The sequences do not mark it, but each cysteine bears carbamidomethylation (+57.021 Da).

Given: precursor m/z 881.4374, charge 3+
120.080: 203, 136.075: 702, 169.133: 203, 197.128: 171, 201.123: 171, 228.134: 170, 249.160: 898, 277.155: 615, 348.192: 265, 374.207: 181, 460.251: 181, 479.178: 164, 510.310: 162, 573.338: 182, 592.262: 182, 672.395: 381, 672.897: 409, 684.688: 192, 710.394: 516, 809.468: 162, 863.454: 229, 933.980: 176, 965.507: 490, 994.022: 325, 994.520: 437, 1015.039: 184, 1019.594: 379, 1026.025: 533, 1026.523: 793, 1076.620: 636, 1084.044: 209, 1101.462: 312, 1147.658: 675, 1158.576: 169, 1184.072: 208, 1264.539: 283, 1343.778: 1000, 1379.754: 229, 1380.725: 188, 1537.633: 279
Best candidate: IYAEDPSN[+0.9840]NFM[+15.9949]PVAGPLVHLSTPR (50%) or IYAEDPSNN[+0.9840]FM[+15.9949]PVAGPLVHLSTPR (45%)
The fragments leave the site open.
Protein: Methylcrotonoyl-CoA carboxylase subunit alpha, mitochondrial (MCCC1, Q96RQ3) | Position in protein: 386-409 | Taxon: Homo sapiens
Explained peaks, taking the likeliest candidate:
460.251,y4
573.338,y5
710.394,y6
809.468,y7
1019.594,y9
1076.620,y10
1147.658,y11
1343.778,y13
672.395,y13 2+
933.980,y17 2+
1026.025,y19 2+
277.155,b2
348.192,b3
592.262,b5
994.022,y19-CH4SO 2+
249.160,a2
169.133,PV-CO internal
197.128,PV internal
201.123,LS internal
228.134,VAG internal
479.178,YAED internal
120.080,immonium F
136.075,immonium Y
672.897,y13 2+ isotope
994.520,y19-CH4SO 2+ isotope
1026.523,y19 2+ isotope

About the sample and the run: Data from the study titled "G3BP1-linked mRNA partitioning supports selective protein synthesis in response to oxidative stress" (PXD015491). This one is from Homo sapiens. The study asks how the stress granule nucleator G3BP1 partitions mRNAs and proteins under arsenite-induced oxidative stress in prostate cancer PC-3 cells. For proteomics, APEX proximity labelling compared heavy SILAC cells expressing APEX-G3BP1 with light SILAC cells expressing empty APEX vector, with or without arsenite. Biotinylated proteins were pulled down with streptavidin and the light and heavy samples were mixed per run. Sample details: strain: PC-3; material: cells; extract: streptavidin pull-down of APEX-biotinylated proteins; silac mix: light empty-vector APEX control and heavy APEX-G3BP1. Proteins were cut into peptides with trypsin. Instrument used: Orbitrap Fusion Lumos. Fragmentation used: HCD.